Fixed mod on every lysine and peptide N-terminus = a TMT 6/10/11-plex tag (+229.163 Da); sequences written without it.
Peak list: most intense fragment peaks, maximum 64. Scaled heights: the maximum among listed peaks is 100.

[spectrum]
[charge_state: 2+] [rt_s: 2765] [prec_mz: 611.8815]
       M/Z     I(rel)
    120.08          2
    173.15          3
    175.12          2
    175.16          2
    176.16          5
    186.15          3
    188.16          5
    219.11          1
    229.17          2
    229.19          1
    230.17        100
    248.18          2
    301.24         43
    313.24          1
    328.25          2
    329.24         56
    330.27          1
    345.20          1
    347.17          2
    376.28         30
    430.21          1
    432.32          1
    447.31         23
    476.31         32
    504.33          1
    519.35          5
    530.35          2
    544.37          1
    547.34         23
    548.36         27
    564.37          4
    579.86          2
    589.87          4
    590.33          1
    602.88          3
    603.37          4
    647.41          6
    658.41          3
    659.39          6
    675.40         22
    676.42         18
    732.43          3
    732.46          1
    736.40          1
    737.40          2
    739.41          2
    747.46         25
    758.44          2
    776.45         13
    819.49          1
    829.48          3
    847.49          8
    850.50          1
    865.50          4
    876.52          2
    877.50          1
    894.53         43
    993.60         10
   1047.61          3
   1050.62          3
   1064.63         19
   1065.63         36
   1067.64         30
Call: VFAQTAK, firm
Elemental formula: C51[13C]8H97N11[15N]2O14
Calculated mass: 1221.7487 Da
Matched intensity: 76%
Bonds covered: 6 of 6
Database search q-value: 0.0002
Organism: Drosophila melanogaster
Stretches of unproven order: none
Assignments: 376.28 y(1) | 447.31 y(2) | 548.36 y(3) | 676.42 y(4) | 747.46 y(5) | 894.53 y(6) | 329.24 b(1) | 476.31 b(2) | 547.34 b(3) | 675.40 b(4) | 776.45 b(5) | 847.49 b(6) | 530.35 y(3)-H2O | 658.41 y(4)-H2O | 659.39 y(4)-NH3 | 876.52 y(6)-H2O | 877.50 y(6)-NH3 | 758.44 b(5)-H2O | 829.48 b(6)-H2O | 301.24 a(1) | 519.35 a(3) | 647.41 a(4) | 819.49 a(6) | 602.88 precursor-H2O^2 | 603.37 precursor-NH3^2 | 219.11 internal-FA | 347.17 internal-FAQ | 120.08 imm(F) | 230.17 whole tag

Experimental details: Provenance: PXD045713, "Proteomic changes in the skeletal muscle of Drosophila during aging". Species sampled: Drosophila melanogaster. Recorded for this sample: run type: fraction series; strain: w1118; material: thorax (skeletal muscle), male; mixed conditions: age 1 week and 8 weeks; fraction: 9. Proteins were digested with trypsin. MS instrument: Orbitrap Fusion | fragmentation: HCD.